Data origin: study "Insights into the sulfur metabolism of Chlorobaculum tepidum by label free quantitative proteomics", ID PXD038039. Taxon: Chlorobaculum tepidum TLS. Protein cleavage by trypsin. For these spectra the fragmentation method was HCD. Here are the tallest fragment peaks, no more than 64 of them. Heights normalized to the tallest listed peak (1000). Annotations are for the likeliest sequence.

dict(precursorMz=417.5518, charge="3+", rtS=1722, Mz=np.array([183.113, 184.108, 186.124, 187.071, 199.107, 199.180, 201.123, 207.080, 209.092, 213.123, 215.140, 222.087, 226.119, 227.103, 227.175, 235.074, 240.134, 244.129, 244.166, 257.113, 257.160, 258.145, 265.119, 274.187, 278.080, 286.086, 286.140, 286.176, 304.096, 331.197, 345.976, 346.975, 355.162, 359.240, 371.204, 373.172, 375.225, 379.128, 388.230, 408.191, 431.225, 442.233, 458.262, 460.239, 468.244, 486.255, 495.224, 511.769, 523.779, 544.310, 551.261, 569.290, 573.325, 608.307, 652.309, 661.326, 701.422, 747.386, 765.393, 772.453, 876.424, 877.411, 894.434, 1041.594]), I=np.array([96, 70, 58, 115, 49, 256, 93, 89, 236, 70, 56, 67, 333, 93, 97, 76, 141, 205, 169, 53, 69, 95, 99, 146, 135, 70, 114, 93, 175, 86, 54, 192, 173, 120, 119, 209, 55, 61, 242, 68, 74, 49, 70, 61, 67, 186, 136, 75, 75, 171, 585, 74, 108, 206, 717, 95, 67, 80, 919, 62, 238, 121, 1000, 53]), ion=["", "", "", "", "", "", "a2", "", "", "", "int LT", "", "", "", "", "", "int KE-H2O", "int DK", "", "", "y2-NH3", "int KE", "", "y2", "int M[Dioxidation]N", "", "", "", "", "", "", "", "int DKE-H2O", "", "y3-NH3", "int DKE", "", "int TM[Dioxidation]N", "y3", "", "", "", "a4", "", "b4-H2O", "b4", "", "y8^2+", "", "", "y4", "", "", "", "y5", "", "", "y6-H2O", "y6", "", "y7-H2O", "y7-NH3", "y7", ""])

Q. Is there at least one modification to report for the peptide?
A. Yes, dioxidation on M7.

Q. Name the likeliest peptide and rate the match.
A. LDKELTM[Dioxidation]NVR (prob. 90%)